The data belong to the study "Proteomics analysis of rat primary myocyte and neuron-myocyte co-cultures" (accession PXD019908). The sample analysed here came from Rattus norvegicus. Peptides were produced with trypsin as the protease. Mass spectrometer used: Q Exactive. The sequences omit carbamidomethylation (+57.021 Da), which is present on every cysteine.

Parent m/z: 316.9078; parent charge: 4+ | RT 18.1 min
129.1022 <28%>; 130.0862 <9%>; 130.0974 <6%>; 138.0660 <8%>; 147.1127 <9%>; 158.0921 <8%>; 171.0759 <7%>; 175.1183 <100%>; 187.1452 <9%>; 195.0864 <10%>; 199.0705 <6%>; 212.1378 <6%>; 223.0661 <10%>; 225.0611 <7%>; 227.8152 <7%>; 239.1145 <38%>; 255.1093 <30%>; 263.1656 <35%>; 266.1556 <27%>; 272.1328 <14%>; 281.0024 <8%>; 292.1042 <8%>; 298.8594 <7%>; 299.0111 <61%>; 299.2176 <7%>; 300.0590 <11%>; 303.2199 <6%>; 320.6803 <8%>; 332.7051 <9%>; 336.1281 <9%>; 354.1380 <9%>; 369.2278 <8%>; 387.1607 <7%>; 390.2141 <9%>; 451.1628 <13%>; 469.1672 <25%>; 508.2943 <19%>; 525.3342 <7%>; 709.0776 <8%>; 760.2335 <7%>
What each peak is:
175.1183 → y1
525.3342 → y4
263.1656 → y4++
227.8152 → y5+++
266.1556 → y6+++
239.1145 → b2
354.1380 → b3
469.1672 → b4
158.0921 → y1-NH3
508.2943 → y4-NH3
332.7051 → y5-NH3++
390.2141 → y6-NH3++
336.1281 → b3-H2O
451.1628 → b4-H2O
272.1328 → int DR
387.1607 → int DDR
Rank 1: HTDDDRPPRR [almost certain]
Modified residues: none
Calculated mass: 1263.6068 Da
Bond coverage: 6 of 9
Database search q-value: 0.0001
Protein match: Eukaryotic translation initiation factor 3 subunit A (Eif3a, Q1JU68)
Location: 1011-1020